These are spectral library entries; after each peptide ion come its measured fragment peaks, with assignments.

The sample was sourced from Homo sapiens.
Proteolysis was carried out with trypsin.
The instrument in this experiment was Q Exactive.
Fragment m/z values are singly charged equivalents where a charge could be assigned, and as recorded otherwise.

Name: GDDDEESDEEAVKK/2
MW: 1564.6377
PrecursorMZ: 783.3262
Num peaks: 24
147.111 31 y1
173.055 48 b2
175.118 29
176.463 28
232.930 23
275.206 143 y2
283.931 30
288.083 43 b3
385.101 41 b4-H2O
403.109 54 b4
446.102 31
510.159 32
516.318 58
573.768 37 y10-NH3^2+
639.785 46 y11^2+
687.422 57
697.301 173 y12^2+
703.387 45 y6
905.452 258 y8
1034.505 207 y9
1035.475 38
1163.546 66 y10
1562.777 290
1565.639 999 prec
Confidence: 99%

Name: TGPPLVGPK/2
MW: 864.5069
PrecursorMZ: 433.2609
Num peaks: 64
147.112 129 y1
155.081 20
159.076 108 b2
159.090 19
169.133 21
171.794 16
173.128 45
175.118 129
183.112 23
184.108 22
185.091 27
187.072 21
187.142 28
189.123 26
191.083 17
197.129 17
201.122 131
211.107 28
212.103 21
215.139 25
216.097 38
217.134 30
228.134 34 a3
237.123 42
244.164 23 y2
245.130 88
249.158 18
255.144 31
258.144 39
265.115 31
270.144 33
272.171 93
276.155 28
283.143 88
296.301 21
301.186 205 y3
304.129 37
305.697 26 y6^2+
363.164 42
381.140 24
389.238 21
398.239 397
400.253 82 y4
419.241 93
464.285 28 int. PPLVG
469.709 23
513.343 33 y5
526.250 41
536.308 38
545.307 38
550.281 41
610.391 580 y6
637.311 130
639.336 95
664.364 44
676.323 47
679.376 70
707.442 999 y7
736.348 48
751.396 465
753.369 278
764.463 45 y8
789.410 33
848.406 157
Confidence: 99%

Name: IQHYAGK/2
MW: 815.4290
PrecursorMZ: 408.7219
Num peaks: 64
141.692 12
143.081 19
146.058 13
147.112 137 y1
149.023 701
156.076 19
158.092 16
161.092 30
166.086 21
167.034 150
173.091 14
175.118 145
186.123 42 y2-H2O
189.087 17
204.134 168 y2
208.096 43
213.086 15
217.136 16
220.119 23
221.103 39
223.154 22
225.123 114 b2-NH3
242.149 137 b2
247.145 17
248.113 27
249.096 181
266.124 74 int. QH
273.134 153 int. HY-CO
275.171 230 y3
276.967 85
279.158 34
279.954 23
301.129 339 int. HY
303.177 33
312.177 24
343.175 251
348.888 19
352.179 67 y6^2+
354.154 85
361.200 24 b3-H2O
372.166 79 int. HYA
375.721 29
379.210 97 b3
383.798 74
412.161 87
428.306 20
429.187 41 int. QHY
438.233 310 y4
447.198 43
457.182 21
483.201 73
514.274 138
525.697 22
540.227 22
556.284 100
575.293 999 y5
613.307 37 b5
616.303 26
627.360 104
685.337 128
686.328 729 y6-NH3
703.348 306 y6
781.399 121
816.434 418 prec
Confidence: 99%

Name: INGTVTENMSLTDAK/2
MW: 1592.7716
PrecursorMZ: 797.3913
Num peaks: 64
147.111 176 y1
159.076 64
173.091 46
175.117 63
183.113 57
200.138 48 a2
201.123 91 y2-NH3
218.149 104 y2
228.133 159 b2
244.165 46
254.150 103
255.107 73
261.156 203
272.158 49
297.153 51
333.175 71 y3
341.182 60
351.166 81
354.176 67
368.192 48 b4-H2O
384.226 53
394.206 49
431.255 44
432.241 45
434.221 77 y4
440.260 275
465.247 59
522.301 55
569.305 67
616.292 49
634.319 70
653.802 88
662.810 180
666.809 70
670.354 188
688.189 51
688.324 49
710.347 89
719.353 68
722.358 194
780.387 90
790.373 59
833.416 264
860.521 89
879.417 93 y8
922.430 194
923.437 210
980.488 288
981.476 148
1008.464 290 y9
1035.523 66
1041.594 93
1052.584 61
1095.501 709
1109.511 999 y10
1166.535 580
1208.578 360 y11
1267.598 258
1324.594 319
1325.616 196
1366.649 88 y13
1367.638 143
1468.641 205
1577.751 242
Confidence: 99%